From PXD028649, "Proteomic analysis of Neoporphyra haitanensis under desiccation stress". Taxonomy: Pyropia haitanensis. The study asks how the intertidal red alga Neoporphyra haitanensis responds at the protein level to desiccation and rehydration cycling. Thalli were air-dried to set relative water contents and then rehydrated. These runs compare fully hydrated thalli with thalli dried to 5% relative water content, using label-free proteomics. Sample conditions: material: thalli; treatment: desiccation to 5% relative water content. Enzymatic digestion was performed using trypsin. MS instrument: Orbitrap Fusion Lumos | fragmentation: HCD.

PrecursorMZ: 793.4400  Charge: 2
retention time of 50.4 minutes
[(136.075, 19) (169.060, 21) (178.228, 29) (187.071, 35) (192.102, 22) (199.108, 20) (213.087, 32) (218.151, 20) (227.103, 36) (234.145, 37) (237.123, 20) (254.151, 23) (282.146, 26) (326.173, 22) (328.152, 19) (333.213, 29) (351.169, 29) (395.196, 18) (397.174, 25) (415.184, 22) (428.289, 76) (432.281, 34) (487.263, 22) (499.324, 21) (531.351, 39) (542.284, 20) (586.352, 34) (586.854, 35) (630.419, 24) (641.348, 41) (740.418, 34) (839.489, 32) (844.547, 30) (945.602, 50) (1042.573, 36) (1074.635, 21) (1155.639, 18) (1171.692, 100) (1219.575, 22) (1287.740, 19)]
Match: EGLDPETTLVVVVSK
Confidence in the match: high, 99%
PTMs: none
Molecular formula: C70H120N16O25
Calculated monoisotopic mass: 1584.8611 Da
Precursor error: +2.8 ppm
Intensity explained: 62%
Bond coverage: 10 of 14
Protein match: Uncharacterized protein (I4F81_005154, A0ACC3BY12)
Location: 205-219
Measured neutral mass: 1584.865 Da
Annotation: 1171.692 -> y11, 945.602 -> y9, 641.348 -> internal PETTLV, 531.351 -> y5, 234.145 -> y2, 227.103 -> internal PE, 586.854 -> y11++ isotope, 187.071 -> b2, 586.352 -> y11++, 432.281 -> y4, 213.087 -> internal DP, 844.547 -> y8, 333.213 -> y3, 282.146 -> b3-H2O, 397.174 -> b4-H2O, 630.419 -> y6, 326.173 -> internal LDP, 415.184 -> b4, 169.060 -> b2-H2O, 1074.635 -> y10, 199.108 -> internal PE-CO, 542.284 -> internal PETTL, 328.152 -> internal PET